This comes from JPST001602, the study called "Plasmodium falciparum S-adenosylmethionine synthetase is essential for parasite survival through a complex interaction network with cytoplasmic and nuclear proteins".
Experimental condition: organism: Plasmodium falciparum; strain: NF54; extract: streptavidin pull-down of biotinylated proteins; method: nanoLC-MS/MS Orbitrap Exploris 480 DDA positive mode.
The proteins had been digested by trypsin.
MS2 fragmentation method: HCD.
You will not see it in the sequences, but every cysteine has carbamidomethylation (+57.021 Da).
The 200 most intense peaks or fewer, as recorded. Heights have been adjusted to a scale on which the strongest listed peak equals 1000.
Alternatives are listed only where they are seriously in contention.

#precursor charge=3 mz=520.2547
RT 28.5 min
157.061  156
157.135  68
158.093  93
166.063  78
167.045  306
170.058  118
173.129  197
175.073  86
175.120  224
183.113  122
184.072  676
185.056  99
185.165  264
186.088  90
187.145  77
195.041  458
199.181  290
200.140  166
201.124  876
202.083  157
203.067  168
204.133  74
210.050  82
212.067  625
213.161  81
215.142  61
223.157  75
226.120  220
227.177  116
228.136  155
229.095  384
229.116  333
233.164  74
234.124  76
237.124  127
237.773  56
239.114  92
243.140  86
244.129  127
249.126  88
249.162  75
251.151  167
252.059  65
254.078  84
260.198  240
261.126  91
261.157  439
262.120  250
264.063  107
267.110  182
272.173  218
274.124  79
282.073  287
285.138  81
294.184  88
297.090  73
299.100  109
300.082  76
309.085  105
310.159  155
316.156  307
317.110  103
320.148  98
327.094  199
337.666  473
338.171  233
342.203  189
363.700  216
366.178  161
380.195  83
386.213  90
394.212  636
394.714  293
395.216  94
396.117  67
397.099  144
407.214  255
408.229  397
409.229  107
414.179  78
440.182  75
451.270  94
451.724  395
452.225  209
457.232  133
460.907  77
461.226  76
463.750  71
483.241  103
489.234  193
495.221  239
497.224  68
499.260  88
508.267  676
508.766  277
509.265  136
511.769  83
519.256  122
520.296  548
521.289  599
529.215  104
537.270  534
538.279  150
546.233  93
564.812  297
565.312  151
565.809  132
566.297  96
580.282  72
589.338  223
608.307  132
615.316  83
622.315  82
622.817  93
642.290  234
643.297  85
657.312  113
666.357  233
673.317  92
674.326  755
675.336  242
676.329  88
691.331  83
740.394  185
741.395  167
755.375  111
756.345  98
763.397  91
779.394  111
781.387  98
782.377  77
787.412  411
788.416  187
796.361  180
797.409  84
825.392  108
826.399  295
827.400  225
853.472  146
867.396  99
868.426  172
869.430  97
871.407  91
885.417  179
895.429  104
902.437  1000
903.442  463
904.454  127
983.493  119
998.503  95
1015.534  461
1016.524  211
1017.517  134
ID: NNSDLLDIHEFNK, probability 99%
Mods: none
Molecular formula: C67H103N19O24
Calculated mass: 1557.7423 Da
Error: -0.0 ppm
Matched intensity: 42%
Bond coverage: 10 of 12
Order not fixed by the main ion series: N12-K13
Identified fragments:
212.07	b2-NH3
229.10	b2
244.13	y2-NH3
261.16	y2
299.10	b3-NH3
317.11	internal NSD
337.67	y5++
338.17	y5++ 13C
342.20	internal DLL
366.18	internal DIH
380.20	internal IHE
394.21	y6++
394.71	y6++ 13C
395.22	y6++ 13C2
408.23	y3
409.23	y3 13C
414.18	internal HEF
451.72	y7++
452.23	y7++ 13C
457.23	internal DLLD
495.22	internal DIHE
499.26	y8-H2O++
508.27	y8++
508.77	y8++ 13C
509.27	y8++ 13C2
519.26	y4-H2O
537.27	y4
564.81	y9++
565.31	y9++ 13C
565.81	y9++ 13C2
622.32	y10++
622.82	y10++ 13C
657.31	b6
674.33	y5
675.34	y5 13C
787.41	y6
788.42	y6 13C
868.43	b8-NH3
869.43	b8-NH3 13C
885.42	b8
902.44	y7
903.44	y7 13C
998.50	y8-NH3
1015.53	y8